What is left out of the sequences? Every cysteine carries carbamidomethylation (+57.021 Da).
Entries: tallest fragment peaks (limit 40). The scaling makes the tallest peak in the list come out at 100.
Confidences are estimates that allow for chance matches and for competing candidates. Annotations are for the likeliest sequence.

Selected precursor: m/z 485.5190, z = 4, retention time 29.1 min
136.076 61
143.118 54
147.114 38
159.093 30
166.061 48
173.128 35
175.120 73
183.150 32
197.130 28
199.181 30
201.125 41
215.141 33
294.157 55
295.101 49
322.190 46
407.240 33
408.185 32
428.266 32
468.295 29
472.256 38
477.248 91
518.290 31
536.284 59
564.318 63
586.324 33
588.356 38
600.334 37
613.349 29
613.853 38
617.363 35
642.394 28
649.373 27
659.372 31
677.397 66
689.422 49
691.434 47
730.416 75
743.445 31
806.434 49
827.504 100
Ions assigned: 175.120 (y1) | 294.157 (b2) | 322.190 (y8^3) | 407.240 (b3) | 518.290 (y4) | 536.284 (b4) | 600.334 (y5-17) | 617.363 (y5) | 649.373 (b5) | 827.504 (y7)
Match: K[Formyl]HLEINPDHPIVETLR (0.85)
Modifications: formylation on K1
Elemental formula: C86H139N25O26
Error: +7.5 ppm
Matched intensity: 28%
Bond coverage: 9 of 15
Source protein: Heat shock protein HSP 90-beta (HSP90AB1, P08238)
Location: 624-639
Protein's organism: Homo sapiens
Order taken from the database: K1-H2, N6-D8, P10-I11, E13-L15

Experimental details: The sample material stems from Homo sapiens. Conditions of this sample: material: kidney biopsy, formalin-fixed paraffin-embedded; clinical group: focal segmental glomerulosclerosis (children). Digestion: trypsin. Mass spectrometer Q Exactive HF, fragmentation HCD.